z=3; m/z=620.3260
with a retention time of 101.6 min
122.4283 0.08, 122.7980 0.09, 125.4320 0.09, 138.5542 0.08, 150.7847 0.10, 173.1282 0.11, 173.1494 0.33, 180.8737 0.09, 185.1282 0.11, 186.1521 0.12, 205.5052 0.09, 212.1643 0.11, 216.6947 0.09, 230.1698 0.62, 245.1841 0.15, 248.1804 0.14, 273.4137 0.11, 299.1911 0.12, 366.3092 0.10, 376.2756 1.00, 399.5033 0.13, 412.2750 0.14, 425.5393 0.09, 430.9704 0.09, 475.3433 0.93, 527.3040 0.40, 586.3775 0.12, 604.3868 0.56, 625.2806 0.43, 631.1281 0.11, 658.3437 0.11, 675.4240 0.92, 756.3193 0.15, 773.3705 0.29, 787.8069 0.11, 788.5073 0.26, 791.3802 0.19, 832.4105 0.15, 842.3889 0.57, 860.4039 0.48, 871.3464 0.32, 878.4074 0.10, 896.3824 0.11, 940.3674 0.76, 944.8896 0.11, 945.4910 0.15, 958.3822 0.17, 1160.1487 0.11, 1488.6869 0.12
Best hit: [+229.1629]-S[+79.9663]LDMDSIIAEVK[+229.1629]
Reliability: 99%
Close rivals: n/a
Modifications: a TMT 6/10/11-plex tag on the N-terminus, phosphorylation on S1 and a TMT 6/10/11-plex tag on K12
Chemical formula: C72[13C]8H138N15[15N]2O28PS
Theoretical neutral mass: 1857.9565 Da
Bonds covered: 9 of 11
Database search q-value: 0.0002
Source protein: Keratin, type II cytoskeletal 8 (KRT8, P05787)
Protein positions: 253-264
Taxon: Homo sapiens
Peak annotations: y1 (376.2756), y2 (475.3433), y3 (604.3868), y4 (675.4240), y5 (788.5073), b3 (625.2806), b4 (756.3193), b5 (871.3464), b6 (958.3822), y3-H2O (586.3775), b2-H3PO4 (412.2750), b3-H3PO4 (527.3040), b4-H3PO4 (658.3437), b5-H3PO4 (773.3705), b6-H3PO4 (860.4039), b6-H2O (940.3674), int(IA) (185.1282), whole tag (230.1698)

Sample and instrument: Species sampled: Homo sapiens. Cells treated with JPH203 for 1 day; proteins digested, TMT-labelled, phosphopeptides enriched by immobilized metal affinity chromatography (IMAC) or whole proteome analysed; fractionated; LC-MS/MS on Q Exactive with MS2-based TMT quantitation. Recorded for this sample: strain: HuCCT1; material: biliary tract cancer cells; extract: IMAC phosphopeptide enrichment. The digesting enzyme was trypsin. Instrument: Q Exactive.